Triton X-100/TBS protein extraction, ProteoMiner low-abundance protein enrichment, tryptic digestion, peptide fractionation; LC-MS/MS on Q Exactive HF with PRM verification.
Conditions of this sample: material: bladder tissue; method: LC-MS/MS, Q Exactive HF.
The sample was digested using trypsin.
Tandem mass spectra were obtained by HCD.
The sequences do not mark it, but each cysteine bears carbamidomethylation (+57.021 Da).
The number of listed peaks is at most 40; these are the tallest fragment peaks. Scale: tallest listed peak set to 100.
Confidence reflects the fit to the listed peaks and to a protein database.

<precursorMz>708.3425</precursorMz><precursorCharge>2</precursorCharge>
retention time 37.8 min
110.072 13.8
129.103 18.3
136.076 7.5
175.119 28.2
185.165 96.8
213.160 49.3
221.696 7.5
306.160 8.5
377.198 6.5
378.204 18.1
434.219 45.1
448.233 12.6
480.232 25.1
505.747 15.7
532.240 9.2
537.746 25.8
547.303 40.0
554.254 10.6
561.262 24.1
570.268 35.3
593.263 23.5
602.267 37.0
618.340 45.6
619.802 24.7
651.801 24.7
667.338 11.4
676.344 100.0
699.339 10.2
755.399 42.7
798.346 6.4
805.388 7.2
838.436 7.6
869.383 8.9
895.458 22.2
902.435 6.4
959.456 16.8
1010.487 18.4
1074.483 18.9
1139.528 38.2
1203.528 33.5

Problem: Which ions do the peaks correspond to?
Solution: y1 at 175.12, y2 at 306.16, y3 at 377.20, y4 at 434.22, y5 at 547.30, y6 at 618.34, y7 at 755.40, y7²⁺ at 378.20, y8 at 902.44, y9 at 959.46, y9²⁺ at 480.23, y10 at 1074.48, y10²⁺ at 537.75, y11 at 1203.53, y11²⁺ at 602.27, y12²⁺ at 651.80, b2 at 213.16, b7 at 798.35, b8 at 869.38, y8-CH4SO at 838.44, y9-CH4SO at 895.46, y9-CH4SO²⁺ at 448.23, y10-CH4SO at 1010.49, y10-CH4SO²⁺ at 505.75, y11-CH4SO at 1139.53, y11-CH4SO²⁺ at 570.27, y11-H2O²⁺ at 593.26, y12-CH4SO²⁺ at 619.80, b8-CH4SO at 805.39, a2 at 185.17, prec-CH4SO²⁺ at 676.34, prec-H2O²⁺ at 699.34, H immonium at 110.07

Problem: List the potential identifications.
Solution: LVEDGM(ox)HALGAMR (0.99)